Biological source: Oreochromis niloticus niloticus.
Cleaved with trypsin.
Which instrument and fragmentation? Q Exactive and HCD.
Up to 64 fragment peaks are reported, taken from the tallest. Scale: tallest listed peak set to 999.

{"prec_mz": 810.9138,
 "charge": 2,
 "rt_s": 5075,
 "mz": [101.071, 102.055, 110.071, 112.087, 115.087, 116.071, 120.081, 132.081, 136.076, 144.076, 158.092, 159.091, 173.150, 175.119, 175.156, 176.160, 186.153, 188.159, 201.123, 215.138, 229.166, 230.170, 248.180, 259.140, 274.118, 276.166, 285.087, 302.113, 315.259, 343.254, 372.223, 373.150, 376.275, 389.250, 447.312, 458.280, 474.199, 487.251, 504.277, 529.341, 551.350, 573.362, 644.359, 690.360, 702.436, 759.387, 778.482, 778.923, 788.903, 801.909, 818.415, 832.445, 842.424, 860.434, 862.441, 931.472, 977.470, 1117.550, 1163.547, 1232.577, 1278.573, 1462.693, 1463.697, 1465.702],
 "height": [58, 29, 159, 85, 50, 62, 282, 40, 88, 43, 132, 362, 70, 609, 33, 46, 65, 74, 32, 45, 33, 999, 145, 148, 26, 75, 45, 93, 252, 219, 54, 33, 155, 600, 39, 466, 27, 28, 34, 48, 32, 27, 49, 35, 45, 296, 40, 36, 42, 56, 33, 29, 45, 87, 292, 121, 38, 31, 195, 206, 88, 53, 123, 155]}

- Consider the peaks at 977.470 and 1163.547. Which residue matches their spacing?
  Between the peaks lies a gap of 186.077, matching tryptophan (W), for which the residue mass is 186.079.

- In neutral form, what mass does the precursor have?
  By the relation M = (m/z − 1.00728) × 2, M is 1619.813 Da.

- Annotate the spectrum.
  y1 at 175.119, y2 at 276.166, y3 at 389.250, y4 at 504.277, y5 at 690.360, y7 at 862.441, y8 at 977.470, y9 at 1163.547, y10 at 1278.573, b1 at 343.254, b2 at 458.280, b3 at 644.359, b4 at 759.387, b5 at 860.434, b6 at 931.472, b7 at 1117.550, b8 at 1232.577, y1-NH3 at 158.092, y2-NH3 at 259.140, y3-NH3 at 372.223, y4-NH3 at 487.251, b5-H2O at 842.424, a1 at 315.259, precursor-H2O^2 at 801.909, internal LT at 215.138, internal DW-CO at 274.118, internal DW at 302.113, internal AWD at 373.150, internal WDTA at 474.199, immonium R-NH3 at 112.087, immonium W at 159.091, whole tag at 230.170

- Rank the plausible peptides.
  (tmt)-IDWDTAWDLTR
Match confidence: 0.99
Close rivals: none

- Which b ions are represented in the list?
  b1, b2, b3, b4, b5, b6, b7 and b8.